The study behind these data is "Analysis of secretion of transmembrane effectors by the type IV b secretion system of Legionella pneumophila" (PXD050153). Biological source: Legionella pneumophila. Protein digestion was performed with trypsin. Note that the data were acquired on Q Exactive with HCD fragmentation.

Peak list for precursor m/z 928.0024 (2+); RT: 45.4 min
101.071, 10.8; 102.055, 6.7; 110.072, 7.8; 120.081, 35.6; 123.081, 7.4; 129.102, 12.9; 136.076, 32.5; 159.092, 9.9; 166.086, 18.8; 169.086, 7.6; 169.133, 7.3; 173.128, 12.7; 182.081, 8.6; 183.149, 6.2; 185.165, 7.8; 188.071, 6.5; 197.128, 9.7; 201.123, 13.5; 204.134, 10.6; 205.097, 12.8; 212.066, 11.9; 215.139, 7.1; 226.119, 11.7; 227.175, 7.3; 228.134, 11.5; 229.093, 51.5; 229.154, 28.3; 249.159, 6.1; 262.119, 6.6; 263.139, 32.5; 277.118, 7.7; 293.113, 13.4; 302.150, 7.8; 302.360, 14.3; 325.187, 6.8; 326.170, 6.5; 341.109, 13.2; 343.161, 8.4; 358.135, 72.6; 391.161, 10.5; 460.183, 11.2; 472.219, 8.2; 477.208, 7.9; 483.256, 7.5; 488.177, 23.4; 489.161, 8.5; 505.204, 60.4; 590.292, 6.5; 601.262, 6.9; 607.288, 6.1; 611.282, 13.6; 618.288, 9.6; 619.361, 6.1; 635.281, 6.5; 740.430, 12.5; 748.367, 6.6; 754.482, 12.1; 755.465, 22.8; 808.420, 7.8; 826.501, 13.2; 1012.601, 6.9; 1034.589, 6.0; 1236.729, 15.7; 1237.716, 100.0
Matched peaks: 204.134 (y2 +GK) | 755.465 (y7) | 826.501 (y8 +A) | 1012.601 (y10 +SV) | 1237.716 (y12 +PQ) | 619.361 (y12^2) | 229.093 (b2 +NN) | 358.135 (b3 +E) | 505.204 (b4 +F) | 618.288 (b5 +I) | 129.102 (y1-18) | 740.430 (y14-18^2) | 212.066 (b2-17) | 341.109 (b3-17) | 488.177 (b4-17) | 601.262 (b5-17) | 477.208 (a4) | 590.292 (a5) | 226.119 (int(PQ)) | 227.175 (int(LI)) | 277.118 (int(EF)) | 326.170 (int(PIN(+0.98))) | 391.161 (int(NEF)) | 483.256 (int(PQSVA)) | 101.071 (imm Q) | 102.055 (imm E) | 120.081 (imm F)
Assignment: NNEFIPQSVAPIN(+0.98)LIGK, probability 0.90
Bond coverage: 8 of 16
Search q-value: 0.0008
Precursor neutral mass: 1853.990 Da